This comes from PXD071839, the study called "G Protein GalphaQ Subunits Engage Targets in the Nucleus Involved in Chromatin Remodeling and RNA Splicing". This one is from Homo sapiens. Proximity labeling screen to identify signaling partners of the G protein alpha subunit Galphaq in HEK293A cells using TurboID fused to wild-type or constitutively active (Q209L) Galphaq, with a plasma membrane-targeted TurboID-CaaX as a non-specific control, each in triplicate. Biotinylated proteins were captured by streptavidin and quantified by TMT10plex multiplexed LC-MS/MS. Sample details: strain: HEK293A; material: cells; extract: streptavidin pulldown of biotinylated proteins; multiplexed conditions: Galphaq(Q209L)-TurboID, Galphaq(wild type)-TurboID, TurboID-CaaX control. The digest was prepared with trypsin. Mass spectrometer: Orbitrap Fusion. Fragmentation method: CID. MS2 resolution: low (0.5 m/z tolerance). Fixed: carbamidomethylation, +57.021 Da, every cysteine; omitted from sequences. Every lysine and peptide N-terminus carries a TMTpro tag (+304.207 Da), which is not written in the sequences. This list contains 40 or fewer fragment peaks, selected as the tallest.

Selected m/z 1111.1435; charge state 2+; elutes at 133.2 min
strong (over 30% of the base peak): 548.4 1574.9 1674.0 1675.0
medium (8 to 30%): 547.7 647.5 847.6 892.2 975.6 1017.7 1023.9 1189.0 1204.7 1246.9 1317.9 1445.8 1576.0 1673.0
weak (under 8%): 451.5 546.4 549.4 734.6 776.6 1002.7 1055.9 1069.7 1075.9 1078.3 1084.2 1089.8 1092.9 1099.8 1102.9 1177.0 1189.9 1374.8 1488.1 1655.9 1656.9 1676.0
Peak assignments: 451.5 (y1), 548.4 (y2), 776.6 (y4), 1017.7 (y6), 1246.9 (y8), 1374.8 (y9), 1488.1 (y10), 1574.9 (y11), 546.4 (b3), 734.6 (b5), 847.6 (b6), 975.6 (b7), 1089.8 (b8), 1204.7 (b9), 1317.9 (b10), 1445.8 (b11), 1674.0 (b13), 1655.9 (b13-H2O), 647.5 (b4 or y3), 549.4 (y2 isotope), 1576.0 (y11 isotope), 1675.0 (b13 isotope)
Top hit: GLATSLQNDLQEVPK
Conf.: almost certain, 99%
Mods: only the fixed ones; Formula: C85[13C]14H167N21[15N]4O31; Theoretical neutral mass: 2220.2611 Da; Share of listed intensity explained: 74%; Cleavages seen: 11 of 14; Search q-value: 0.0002; Protein match: Spartin (SPART, Q8N0X7); Measured neutral mass: 2220.272 Da; Order not shown by the fragments: G1-A3, E12-V13